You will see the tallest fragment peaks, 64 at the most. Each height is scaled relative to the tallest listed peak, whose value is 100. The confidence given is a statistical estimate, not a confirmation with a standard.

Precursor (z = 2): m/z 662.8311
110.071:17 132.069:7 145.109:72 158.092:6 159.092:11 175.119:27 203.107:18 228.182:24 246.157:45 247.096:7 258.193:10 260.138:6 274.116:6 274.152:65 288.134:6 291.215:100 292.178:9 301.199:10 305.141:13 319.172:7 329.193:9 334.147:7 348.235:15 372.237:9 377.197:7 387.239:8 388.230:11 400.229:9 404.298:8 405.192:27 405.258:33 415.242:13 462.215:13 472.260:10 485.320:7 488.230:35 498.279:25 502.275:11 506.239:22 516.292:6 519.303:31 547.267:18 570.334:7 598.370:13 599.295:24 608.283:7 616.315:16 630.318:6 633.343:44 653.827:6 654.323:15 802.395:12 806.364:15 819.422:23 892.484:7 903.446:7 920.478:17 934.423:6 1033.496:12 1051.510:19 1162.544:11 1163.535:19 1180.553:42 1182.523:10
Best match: [+144.1021]-EMTWNNNK[+144.1021] (almost certain, 99%)
Modifications: an iTRAQ 4-plex tag on the N-terminus and an iTRAQ 4-plex tag on K8; Formula: C51[13C]6H89N15[15N]2O17S; Monoisotopic mass: 1323.6485 Da; Precursor error: -0.6 ppm; Backbone bonds with an ion: 7 of 7; Protein: Cilia- and flagella-associated protein 45 (Cfap45, Q9D9U9); Protein positions: 153-160; Organism: Mus musculus; Order not fixed by the main ion series: none
Labelled peaks: 145.109 tag ion, 159.092 imm. W, 246.157 a1, 260.138 TW-CO internal, 274.152 b1, 288.134 TW internal, 291.215 y1, 377.197 a2, 388.230 y2-NH3, 405.192 b2, 405.258 y2, 488.230 b3-H2O, 502.275 y3-NH3, 506.239 b3, 519.303 y3, 616.315 y4-NH3, 633.343 y4, 653.827 precursor-H2O++, 654.323 precursor-NH3++, 802.395 y5-NH3, 806.364 b5, 819.422 y5, 903.446 y6-NH3, 920.478 y6, 1033.496 y7-H2O, 1051.510 y7

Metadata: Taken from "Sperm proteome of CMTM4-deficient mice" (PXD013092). The analysed material came from Mus musculus. Experimental condition: material: sperm; itraq mix: Cmtm4 knockout and wild type. Digestion: trypsin. Acquisition was done on Q Exactive.